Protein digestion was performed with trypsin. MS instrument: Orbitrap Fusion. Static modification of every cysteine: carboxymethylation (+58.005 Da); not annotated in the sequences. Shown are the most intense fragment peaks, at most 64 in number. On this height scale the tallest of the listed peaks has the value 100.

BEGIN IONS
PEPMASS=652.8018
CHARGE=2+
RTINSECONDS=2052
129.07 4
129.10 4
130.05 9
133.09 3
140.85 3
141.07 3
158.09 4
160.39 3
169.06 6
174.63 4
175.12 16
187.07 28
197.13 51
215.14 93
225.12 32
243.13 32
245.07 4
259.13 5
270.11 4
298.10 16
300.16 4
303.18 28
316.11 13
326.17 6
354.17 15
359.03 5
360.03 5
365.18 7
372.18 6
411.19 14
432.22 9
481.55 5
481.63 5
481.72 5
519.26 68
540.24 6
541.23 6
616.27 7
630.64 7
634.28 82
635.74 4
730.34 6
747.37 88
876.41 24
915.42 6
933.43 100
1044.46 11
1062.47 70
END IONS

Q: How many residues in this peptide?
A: A total of 11 residues.

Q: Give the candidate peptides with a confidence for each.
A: ELEGELDSEQR
Probability: 0.99

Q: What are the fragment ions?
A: 158.09: y1-17, 169.06: internal EG-18, 175.12: y1, 187.07: internal EG, 215.14: a2, 225.12: b2-18, 243.13: b2, 298.10: internal EGE-18, 300.16: internal LEG, 303.18: y2, 316.11: internal EGE, 354.17: b3-18, 365.18: y6-18^2, 372.18: b3, 411.19: b4-18, 432.22: y3, 519.26: y4, 540.24: b5-18, 616.27: y5-18, 634.28: y5, 730.34: y6-17, 747.37: y6, 876.41: y7, 915.42: y8-18, 933.43: y8, 1044.46: y9-18, 1062.47: y9